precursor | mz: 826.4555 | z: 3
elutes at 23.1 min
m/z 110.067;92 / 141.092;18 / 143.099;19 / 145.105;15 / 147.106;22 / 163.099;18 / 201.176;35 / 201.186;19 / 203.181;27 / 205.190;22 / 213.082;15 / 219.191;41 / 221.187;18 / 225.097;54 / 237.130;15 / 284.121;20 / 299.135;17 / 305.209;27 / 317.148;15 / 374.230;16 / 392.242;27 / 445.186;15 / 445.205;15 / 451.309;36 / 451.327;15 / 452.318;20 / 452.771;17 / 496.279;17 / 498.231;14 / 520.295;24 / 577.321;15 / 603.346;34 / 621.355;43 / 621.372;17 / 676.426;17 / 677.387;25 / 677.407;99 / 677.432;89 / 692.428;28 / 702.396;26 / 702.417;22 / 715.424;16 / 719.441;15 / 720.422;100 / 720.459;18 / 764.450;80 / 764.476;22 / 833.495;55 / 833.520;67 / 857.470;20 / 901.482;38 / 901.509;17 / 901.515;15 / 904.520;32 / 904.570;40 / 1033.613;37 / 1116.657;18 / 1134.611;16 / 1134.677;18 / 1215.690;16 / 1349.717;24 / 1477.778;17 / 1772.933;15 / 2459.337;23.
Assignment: (itraq8)-SQTVIAETVDEVHSPEK(itraq8)
Reliability: confident, 99%
Elemental formula: C93[13C]14H177N27[15N]2O37
Calculated monoisotopic mass: 2476.3271 Da
Error: +7.1 ppm
Share of listed intensity explained: 32%
Neutral mass: 2476.345 Da
Order not shown by the fragments: A6-T8, V9-E11, P15-E16
Identified fragments:
m/z 110.067;92 (?) / 141.092;18 (?) / 143.099;19 (?) / 145.105;15 (?) / 147.106;22 (?) / 163.099;18 (?) / 201.176;35 (?) / 201.186;19 (?) / 203.181;27 (?) / 205.190;22 (?) / 213.082;15 (?) / 219.191;41 (?) / 221.187;18 (?) / 225.097;54 (?) / 237.130;15 (?) / 284.121;20 (?) / 299.135;17 (?) / 305.209;27 (?) / 317.148;15 (?) / 374.230;16 (?) / 392.242;27 (b_1) / 445.186;15 (?) / 445.205;15 (?) / 451.309;36 (?) / 451.327;15 (y_1) / 452.318;20 (?) / 452.771;17 (?) / 496.279;17 (?) / 498.231;14 (?) / 520.295;24 (b_2) / 577.321;15 (?) / 603.346;34 (b_3-H2O) / 621.355;43 (b_3) / 621.372;17 (?) / 676.426;17 (?) / 677.387;25 (?) / 677.407;99 (y_3) / 677.432;89 (?) / 692.428;28 (a_4) / 702.396;26 (?) / 702.417;22 (b_4-H2O) / 715.424;16 (?) / 719.441;15 (?) / 720.422;100 (b_4) / 720.459;18 (?) / 764.450;80 (y_4) / 764.476;22 (?) / 833.495;55 (b_5) / 833.520;67 (?) / 857.470;20 (?) / 901.482;38 (?) / 901.509;17 (y_5) / 901.515;15 (?) / 904.520;32 (?) / 904.570;40 (?) / 1033.613;37 (?) / 1116.657;18 (?) / 1134.611;16 (b_8) / 1134.677;18 (?) / 1215.690;16 (b_9-H2O) / 1349.717;24 (?) / 1477.778;17 (b_11) / 1772.933;15 (?) / 2459.337;23 (?).

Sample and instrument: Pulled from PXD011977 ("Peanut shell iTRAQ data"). The sample was taken from Arachis hypogaea. Recorded for this sample: run type: fraction series; material: shell; extract: high-pH reversed-phase peptide fraction; itraq channels: mixed treatment conditions. The peptides result from digestion with trypsin. MS used: TripleTOF 5600.